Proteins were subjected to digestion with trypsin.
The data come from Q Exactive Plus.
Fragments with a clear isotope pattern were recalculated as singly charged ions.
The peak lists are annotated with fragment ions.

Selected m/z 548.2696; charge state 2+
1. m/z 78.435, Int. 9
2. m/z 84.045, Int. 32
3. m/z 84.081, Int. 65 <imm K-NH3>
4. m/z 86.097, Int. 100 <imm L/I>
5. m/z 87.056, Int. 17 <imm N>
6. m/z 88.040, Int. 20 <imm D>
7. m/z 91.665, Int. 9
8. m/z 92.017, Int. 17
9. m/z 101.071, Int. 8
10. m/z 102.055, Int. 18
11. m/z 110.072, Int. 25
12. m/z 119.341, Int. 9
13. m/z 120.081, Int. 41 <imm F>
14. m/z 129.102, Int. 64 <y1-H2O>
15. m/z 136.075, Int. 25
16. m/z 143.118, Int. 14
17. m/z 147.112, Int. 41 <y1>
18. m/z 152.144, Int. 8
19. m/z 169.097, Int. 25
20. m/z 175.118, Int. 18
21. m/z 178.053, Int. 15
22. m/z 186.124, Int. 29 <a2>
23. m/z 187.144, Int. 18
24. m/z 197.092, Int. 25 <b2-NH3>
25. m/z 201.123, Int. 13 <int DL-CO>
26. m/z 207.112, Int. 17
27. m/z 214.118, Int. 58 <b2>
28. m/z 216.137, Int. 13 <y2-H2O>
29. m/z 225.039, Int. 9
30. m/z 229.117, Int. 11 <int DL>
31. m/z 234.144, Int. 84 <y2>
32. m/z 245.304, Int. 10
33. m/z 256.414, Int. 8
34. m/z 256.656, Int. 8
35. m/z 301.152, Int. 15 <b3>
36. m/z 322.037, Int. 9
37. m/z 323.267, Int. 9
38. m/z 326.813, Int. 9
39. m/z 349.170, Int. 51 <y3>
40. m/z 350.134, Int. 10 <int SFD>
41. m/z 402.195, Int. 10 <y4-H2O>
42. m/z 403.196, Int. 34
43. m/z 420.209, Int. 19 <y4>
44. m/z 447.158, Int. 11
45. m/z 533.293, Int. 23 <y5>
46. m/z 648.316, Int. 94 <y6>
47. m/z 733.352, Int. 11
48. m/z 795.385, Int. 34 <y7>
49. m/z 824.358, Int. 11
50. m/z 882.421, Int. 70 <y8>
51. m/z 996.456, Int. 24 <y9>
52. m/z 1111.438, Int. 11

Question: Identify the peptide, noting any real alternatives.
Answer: VNSFDLADSK [99%]

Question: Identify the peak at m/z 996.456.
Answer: The peak at m/z 996.456 is y9: the last 9 residues (NSFDLADSK), charge 1+.

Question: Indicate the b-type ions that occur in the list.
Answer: b2 and b3.

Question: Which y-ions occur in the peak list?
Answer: y1, y2, y3, y4, y5, y6, y7, y8 and y9.

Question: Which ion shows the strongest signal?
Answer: The ion imm L/I gives the peak at m/z 86.097; it corresponds to the immonium ion of leucine or isoleucine.